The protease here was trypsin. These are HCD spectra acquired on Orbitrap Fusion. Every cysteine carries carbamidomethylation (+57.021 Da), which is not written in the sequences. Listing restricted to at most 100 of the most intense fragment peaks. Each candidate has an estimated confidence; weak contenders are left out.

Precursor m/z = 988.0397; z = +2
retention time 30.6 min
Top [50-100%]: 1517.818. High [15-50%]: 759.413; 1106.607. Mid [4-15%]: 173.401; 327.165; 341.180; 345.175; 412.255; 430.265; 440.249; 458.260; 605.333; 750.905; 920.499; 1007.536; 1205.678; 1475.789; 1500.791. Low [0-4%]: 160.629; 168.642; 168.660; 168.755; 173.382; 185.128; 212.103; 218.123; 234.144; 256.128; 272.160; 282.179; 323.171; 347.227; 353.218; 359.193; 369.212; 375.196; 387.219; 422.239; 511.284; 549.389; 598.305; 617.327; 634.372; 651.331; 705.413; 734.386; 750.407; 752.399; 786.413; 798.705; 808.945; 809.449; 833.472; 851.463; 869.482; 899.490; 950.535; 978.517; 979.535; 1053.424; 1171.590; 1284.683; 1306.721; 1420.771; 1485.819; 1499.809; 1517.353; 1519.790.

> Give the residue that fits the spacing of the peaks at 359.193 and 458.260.
Gap 99.067: valine (V), residue mass 99.068.

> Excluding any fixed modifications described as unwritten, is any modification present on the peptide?
Nope.

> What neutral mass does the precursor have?
Result 1974.065 Da; calc: (m/z − 1.00728) × 2.

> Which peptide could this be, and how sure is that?
IASSVPNTVVSSQASSIISK [99%]

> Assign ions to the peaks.
185.128	b2
212.103	int(PN)
234.144	y2
272.160	b3
341.180	b4-H2O
345.175	int(ASSV)
347.227	y3
359.193	b4
430.265	a5
440.249	b5-H2O
458.260	b5
511.284	int(PNTVV)
634.372	y6
705.413	y7
750.407	y15-H2O++
750.905	y15-NH3++
752.399	b8-H2O
759.413	y15++
808.945	y16++
833.472	y8
851.463	b9-H2O
869.482	b9
920.499	y9
950.535	b10-H2O
979.535	parent-NH3++
1007.536	y10
1106.607	y11
1205.678	y12
1306.721	y13
1420.771	y14
1499.809	y15-H2O
1500.791	y15-NH3
1517.818	y15

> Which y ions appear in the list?
y2, y3, y6, y7, y8, y9, y10, y11, y12, y13, y14, y15 and y16.

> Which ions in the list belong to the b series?
b2, b3, b4, b5 and b9.